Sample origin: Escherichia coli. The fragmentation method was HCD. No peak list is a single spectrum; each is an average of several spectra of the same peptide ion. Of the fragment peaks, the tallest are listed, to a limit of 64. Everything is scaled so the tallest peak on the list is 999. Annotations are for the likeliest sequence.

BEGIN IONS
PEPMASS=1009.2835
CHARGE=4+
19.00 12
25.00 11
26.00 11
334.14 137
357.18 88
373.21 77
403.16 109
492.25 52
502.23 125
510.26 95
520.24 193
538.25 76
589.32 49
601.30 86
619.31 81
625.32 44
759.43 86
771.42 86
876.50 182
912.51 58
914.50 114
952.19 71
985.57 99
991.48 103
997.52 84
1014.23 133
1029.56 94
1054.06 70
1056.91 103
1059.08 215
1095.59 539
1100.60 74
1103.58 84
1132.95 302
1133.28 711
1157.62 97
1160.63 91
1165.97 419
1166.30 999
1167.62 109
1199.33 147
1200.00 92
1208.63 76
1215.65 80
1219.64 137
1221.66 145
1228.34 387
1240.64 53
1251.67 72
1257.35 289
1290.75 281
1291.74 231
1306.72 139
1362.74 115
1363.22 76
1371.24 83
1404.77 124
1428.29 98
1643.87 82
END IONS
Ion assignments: 589.32: y5, 759.43: y7 +GI, 1290.75: y12, 1404.77: y13 +N, 771.42: y14 2+ +H, 876.50: y16 2+ +PL, 1157.62: y22 2+, 1221.66: y23 2+ +K, 1306.72: y25 2+ +GI, 1371.24: y26 2+ +Q[Deamidated], 914.50: y26 3+, 952.19: y27 3+ +I, 1014.23: y29 3+ +SV, 1095.59: y31 3+ +DE, 1133.28: y32 3+ +I, 1166.30: y33 3+ +V, 1199.33: y34 3+ +V, 1228.34: y35 3+ +S, 1257.35: y36 3+ +S, 538.25: b5, 1362.74: y26-NH3 2+, 334.14: b3-H2O, 520.24: b5-H2O, 619.31: b6-H2O, 510.26: a5, 373.21: internal-SSVV, 1291.74: y12 isotope, 1363.22: y26-NH3 2+ isotope
Likeliest peptide: YTSSVVIDESVIQ[Deamidated]GIKDAASFAPLHNPAHLIGIEEALK
Reliability: secure, 98%
Modified residues: deamidation on Q13
Elemental formula: C182H289N45O58
Calculated mass: 4033.1048 Da
Matched intensity: 65%
Bonds covered: 18 of 37
From protein: Acetate kinase (ackA, P0A6A3)
Position in protein: 99-136
Taxon: Escherichia coli
Order not fixed by the main ion series: Y1-T2, D8-E9, S10-V11, G14-I15, D17-A22, P23-L24, P27-I31, G32-I33, E34-K38